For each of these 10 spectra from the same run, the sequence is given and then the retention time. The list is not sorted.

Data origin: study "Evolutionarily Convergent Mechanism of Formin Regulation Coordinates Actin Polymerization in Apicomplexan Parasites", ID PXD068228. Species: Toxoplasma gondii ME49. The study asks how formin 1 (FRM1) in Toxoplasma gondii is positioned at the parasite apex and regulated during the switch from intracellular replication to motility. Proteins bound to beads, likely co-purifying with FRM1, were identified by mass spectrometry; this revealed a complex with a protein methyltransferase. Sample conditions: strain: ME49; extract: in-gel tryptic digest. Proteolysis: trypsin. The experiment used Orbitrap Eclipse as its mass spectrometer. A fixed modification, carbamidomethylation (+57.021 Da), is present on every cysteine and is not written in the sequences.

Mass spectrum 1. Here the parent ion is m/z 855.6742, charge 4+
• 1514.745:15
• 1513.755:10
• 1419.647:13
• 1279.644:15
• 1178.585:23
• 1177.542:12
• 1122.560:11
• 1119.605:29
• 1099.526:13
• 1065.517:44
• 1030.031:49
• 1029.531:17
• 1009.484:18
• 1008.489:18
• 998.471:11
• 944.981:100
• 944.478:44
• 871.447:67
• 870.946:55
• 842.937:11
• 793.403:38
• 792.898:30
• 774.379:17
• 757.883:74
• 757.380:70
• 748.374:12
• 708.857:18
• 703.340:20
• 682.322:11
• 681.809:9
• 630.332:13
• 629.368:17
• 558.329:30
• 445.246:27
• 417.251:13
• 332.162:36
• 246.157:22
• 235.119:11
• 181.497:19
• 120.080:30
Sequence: SPFLLASGSSDDNAGLFGVAPHTLGPHAGSSPEAR - very high
Annotated peaks:
- 246.16: y(2)+
- 703.34: y(7)+
- 774.38: y(8)+
- 1008.49: y(10)+
- 1065.52: y(11)+
- 1178.59: y(12)+
- 1279.64: y(13)+
- 708.86: y(14)++
- 1513.76: y(15)+
- 757.38: y(15)++
- 792.90: y(16)++
- 870.95: y(18)++
- 944.48: y(19)++
- 1029.53: y(21)++
- 332.16: b(3)+
- 445.25: b(4)+
- 558.33: b(5)+
- 629.37: b(6)+
- 1177.54: b(12)+
- 1419.65: b(15)+
- 1514.75: b(32)-NH3++
- 417.25: a(4)+
- 235.12: internal PH
- 120.08: F immonium
- 757.88: y(15)++ isotope
- 793.40: y(16)++ isotope
- 871.45: y(18)++ isotope
- 1009.48: y(10)+ isotope
Retention time: 84.3 min

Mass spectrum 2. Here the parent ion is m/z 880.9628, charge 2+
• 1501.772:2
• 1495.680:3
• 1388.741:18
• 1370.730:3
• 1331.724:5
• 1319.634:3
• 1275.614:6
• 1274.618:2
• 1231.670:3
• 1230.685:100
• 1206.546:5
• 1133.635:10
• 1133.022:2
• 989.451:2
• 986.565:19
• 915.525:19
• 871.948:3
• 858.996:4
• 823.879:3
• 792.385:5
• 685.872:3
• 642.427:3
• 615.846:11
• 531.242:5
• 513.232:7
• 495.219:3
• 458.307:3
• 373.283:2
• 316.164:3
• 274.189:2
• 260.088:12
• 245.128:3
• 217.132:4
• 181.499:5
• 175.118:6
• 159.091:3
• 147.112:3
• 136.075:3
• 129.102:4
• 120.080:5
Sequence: SGDLGTPFAGSEALALVR - very high
Annotated peaks:
- 175.12: y(1)+
- 274.19: y(2)+
- 458.31: y(4)+
- 642.43: y(6)+
- 915.53: y(9)+
- 986.57: y(10)+
- 1133.64: y(11)+
- 1230.69: y(12)+
- 615.85: y(12)++
- 1331.72: y(13)+
- 1388.74: y(14)+
- 260.09: b(3)+
- 531.24: b(6)+
- 1370.73: y(14)-H2O+
- 685.87: y(14)-H2O++
- 513.23: b(6)-H2O+
- 871.95: prec-H2O++
- 217.13: internal PF-CO
- 245.13: internal PF
- 316.16: internal PFA
- 120.08: F immonium
Retention time: 90.8 min

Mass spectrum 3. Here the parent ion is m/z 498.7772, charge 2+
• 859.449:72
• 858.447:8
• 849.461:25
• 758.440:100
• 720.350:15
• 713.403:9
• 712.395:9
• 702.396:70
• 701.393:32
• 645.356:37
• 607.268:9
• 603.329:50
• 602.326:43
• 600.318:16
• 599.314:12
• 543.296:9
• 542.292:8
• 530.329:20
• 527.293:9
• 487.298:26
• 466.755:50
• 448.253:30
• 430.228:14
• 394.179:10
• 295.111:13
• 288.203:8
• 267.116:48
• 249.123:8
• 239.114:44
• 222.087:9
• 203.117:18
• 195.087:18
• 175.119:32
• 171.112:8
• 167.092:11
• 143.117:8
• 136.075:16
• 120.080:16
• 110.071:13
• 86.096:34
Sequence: THLDELIR - very high
Annotated peaks:
- 175.12: y(1)+
- 288.20: y(2)+
- 530.33: y(4)+
- 645.36: y(5)+
- 758.44: y(6)+
- 448.25: y(7)++
- 239.11: b(2)+
- 86.10: L/I immonium
- 110.07: H immonium
Probably co-isolated: M[+15.9949]FVDQAIR/2 at m/z 498.25, with b(2)+ 295.11, b(3)+ 394.18, y(4)+ 487.30, y(5)+ 602.33, y(6)+ 701.39
Retention time: 36.5 min

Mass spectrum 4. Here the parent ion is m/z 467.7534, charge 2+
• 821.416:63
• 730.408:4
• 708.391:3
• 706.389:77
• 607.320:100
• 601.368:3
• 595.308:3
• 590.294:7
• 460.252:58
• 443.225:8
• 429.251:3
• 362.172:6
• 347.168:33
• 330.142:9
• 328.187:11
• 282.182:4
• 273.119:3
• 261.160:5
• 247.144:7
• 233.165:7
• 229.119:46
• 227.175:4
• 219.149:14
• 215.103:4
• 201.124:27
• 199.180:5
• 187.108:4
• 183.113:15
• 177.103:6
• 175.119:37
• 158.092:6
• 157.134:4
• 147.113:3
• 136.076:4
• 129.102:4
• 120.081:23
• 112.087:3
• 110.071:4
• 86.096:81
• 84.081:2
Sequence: LDVFLGDR - very high
Annotated peaks:
- 175.12: y(1)+
- 347.17: y(3)+
- 460.25: y(4)+
- 607.32: y(5)+
- 706.39: y(6)+
- 821.42: y(7)+
- 229.12: b(2)+
- 328.19: b(3)+
- 158.09: y(1)-NH3+
- 273.12: y(2)-NH3+
- 330.14: y(3)-NH3+
- 443.23: y(4)-NH3+
- 590.29: y(5)-NH3+
- 201.12: a(2)+
- 187.11: internal DV-CO
- 215.10: internal DV
- 219.15: internal VF-CO
- 233.17: internal FL-CO
- 247.14: internal VF
- 261.16: internal FL
- 362.17: internal DVF
- 86.10: L/I immonium
- 112.09: R-NH3 immonium
- 120.08: F immonium
Retention time: 61.9 min

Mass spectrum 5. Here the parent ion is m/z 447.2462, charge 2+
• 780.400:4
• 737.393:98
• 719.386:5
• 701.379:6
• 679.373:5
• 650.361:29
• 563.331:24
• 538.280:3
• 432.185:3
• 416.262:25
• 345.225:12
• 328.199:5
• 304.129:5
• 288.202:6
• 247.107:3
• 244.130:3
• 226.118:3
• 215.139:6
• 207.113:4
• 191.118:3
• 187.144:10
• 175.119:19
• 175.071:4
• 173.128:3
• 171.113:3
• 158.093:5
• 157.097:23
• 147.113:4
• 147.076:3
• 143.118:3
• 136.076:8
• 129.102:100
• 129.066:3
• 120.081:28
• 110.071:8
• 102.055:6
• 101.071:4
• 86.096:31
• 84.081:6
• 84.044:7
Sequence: GVSSFAGIR - very high
Annotated peaks:
- 175.12: y(1)+
- 288.20: y(2)+
- 345.23: y(3)+
- 416.26: y(4)+
- 563.33: y(5)+
- 650.36: y(6)+
- 737.39: y(7)+
- 157.10: b(2)+
- 244.13: b(3)+
- 158.09: y(1)-NH3+
- 328.20: y(3)-NH3+
- 226.12: b(3)-H2O+
- 129.10: a(2)+
- 101.07: internal AG-CO
- 129.07: internal AG
- 143.12: internal GI-CO
- 147.08: internal SS-CO
- 171.11: internal GI
- 175.07: internal SS
- 86.10: L/I immonium
- 120.08: F immonium
Retention time: 38.9 min

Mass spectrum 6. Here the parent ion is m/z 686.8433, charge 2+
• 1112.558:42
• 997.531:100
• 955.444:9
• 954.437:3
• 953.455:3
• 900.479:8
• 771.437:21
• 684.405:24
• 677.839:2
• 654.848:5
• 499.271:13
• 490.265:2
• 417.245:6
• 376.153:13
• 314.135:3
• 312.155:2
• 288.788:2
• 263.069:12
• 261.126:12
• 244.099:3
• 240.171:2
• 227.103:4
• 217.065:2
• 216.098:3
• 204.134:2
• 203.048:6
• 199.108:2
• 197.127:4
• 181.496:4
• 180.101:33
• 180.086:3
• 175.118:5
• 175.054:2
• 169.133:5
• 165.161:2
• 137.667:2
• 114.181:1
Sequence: IM[+15.9949]DPESPGILER - very high
Annotated peaks:
- 175.12: y(1)+
- 417.25: y(3)+
- 684.41: y(6)+
- 771.44: y(7)+
- 900.48: y(8)+
- 997.53: y(9)+
- 499.27: y(9)++
- 1112.56: y(10)+
- 261.13: b(2)+
- 376.15: b(3)+
- 490.27: y(9)-H2O++
- 197.13: b(2)-CH4SO+
- 312.16: b(3)-CH4SO+
- 654.85: prec-CH4SO++
- 677.84: prec-H2O++
- 199.11: internal PE-CO
- 227.10: internal PE
- 263.07: internal M[+15.9949]D
- 314.14: internal PES
Retention time: 51.3 min

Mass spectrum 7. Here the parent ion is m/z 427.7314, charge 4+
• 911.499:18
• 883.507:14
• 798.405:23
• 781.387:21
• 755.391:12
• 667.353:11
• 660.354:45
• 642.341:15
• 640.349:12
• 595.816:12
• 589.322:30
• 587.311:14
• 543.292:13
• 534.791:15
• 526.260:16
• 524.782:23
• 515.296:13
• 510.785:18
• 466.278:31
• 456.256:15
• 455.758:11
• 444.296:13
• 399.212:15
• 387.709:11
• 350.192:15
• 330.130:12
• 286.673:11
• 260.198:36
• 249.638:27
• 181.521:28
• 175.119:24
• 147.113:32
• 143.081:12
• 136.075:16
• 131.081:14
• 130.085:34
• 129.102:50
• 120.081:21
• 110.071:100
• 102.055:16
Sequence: KREEPSALHAAEELK - very high
Annotated peaks:
- 147.11: y(1)+
- 260.20: y(2)+
- 589.32: y(5)+
- 660.35: y(6)+
- 399.21: y(7)++
- 455.76: y(8)++
- 534.79: y(10)++
- 543.29: b(4)+
- 640.35: b(5)+
- 798.41: b(7)+
- 911.50: b(8)+
- 456.26: b(8)++
- 524.78: b(9)++
- 350.19: b(9)+++
- 595.82: b(11)++
- 781.39: b(14)++
- 129.10: y(1)-H2O+
- 130.09: y(1)-NH3+
- 642.34: y(6)-H2O+
- 526.26: b(4)-NH3+
- 587.31: b(11)-NH3++
- 515.30: a(4)+
- 883.51: a(8)+
- 143.08: internal AA
- 330.13: internal AEE
- 102.06: E immonium
- 110.07: H immonium
Retention time: 23.1 min

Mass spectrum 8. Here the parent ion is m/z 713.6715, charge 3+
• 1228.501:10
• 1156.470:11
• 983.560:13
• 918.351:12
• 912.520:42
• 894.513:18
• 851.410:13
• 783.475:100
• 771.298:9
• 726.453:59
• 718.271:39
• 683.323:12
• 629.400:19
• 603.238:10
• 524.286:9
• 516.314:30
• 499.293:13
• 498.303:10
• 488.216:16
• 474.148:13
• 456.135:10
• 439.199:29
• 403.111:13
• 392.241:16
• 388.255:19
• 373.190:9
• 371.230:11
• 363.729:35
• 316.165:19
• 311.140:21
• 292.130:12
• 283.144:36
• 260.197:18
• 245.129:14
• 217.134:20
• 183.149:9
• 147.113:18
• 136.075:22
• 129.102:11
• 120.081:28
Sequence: FYQPFAGDDDAEGPLQQLK - very high
Annotated peaks:
- 147.11: y(1)+
- 260.20: y(2)+
- 388.26: y(3)+
- 516.31: y(4)+
- 629.40: y(5)+
- 726.45: y(6)+
- 363.73: y(6)++
- 783.48: y(7)+
- 392.24: y(7)++
- 912.52: y(8)+
- 983.56: y(9)+
- 311.14: b(2)+
- 439.20: b(3)+
- 683.32: b(5)+
- 1156.47: b(10)+
- 129.10: y(1)-H2O+
- 371.23: y(3)-NH3+
- 498.30: y(4)-H2O+
- 499.29: y(4)-NH3+
- 894.51: y(8)-H2O+
- 283.14: a(2)+
- 217.13: internal PF-CO
- 245.13: internal PF
- 292.13: internal YQ
- 316.17: internal PFA
- 373.19: internal QPF
- 403.11: internal GDDD
- 488.22: internal PFAGD
- 120.08: F immonium
- 136.08: Y immonium
Retention time: 86.6 min

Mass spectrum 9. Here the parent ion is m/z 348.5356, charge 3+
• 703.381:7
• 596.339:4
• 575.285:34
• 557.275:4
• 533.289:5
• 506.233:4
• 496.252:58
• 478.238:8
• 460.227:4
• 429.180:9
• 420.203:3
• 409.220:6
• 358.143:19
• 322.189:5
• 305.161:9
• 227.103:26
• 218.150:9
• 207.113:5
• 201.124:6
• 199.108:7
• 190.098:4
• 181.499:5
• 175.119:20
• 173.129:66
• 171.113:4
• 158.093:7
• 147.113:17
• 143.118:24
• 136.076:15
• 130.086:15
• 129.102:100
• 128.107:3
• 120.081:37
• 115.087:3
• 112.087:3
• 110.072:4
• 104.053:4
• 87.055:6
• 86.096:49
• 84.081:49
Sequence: VAGLKPEMAK - very high
Annotated peaks:
- 147.11: y(1)+
- 218.15: y(2)+
- 478.24: y(4)+
- 575.29: y(5)+
- 703.38: y(6)+
- 171.11: b(2)+
- 129.10: y(1)-H2O+
- 130.09: y(1)-NH3+
- 201.12: y(2)-NH3+
- 460.23: y(4)-H2O+
- 557.28: y(5)-H2O+
- 143.12: a(2)+
- 358.14: internal PEM
- 429.18: internal PEMA
- 84.08: K-NH3 immonium
- 86.10: L/I immonium
- 104.05: M immonium
Retention time: 19.0 min

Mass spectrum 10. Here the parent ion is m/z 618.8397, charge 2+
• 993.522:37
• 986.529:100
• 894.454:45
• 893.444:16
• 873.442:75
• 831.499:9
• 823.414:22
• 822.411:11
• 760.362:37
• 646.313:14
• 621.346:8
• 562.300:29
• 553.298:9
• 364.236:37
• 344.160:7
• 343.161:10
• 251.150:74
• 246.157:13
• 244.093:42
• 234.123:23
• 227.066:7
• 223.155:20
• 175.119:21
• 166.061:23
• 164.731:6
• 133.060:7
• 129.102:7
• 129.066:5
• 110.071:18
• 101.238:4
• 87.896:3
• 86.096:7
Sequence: IHLLNAAEEAR - very high
Annotated peaks:
- 175.12: y(1)+
- 246.16: y(2)+
- 646.31: y(6)+
- 760.36: y(7)+
- 873.44: y(8)+
- 986.53: y(9)+
- 562.30: y(10)++
- 251.15: b(2)+
- 364.24: b(3)+
- 553.30: y(10)-H2O++
- 223.16: a(2)+
- 86.10: L/I immonium
- 110.07: H immonium
Retention time: 36.0 min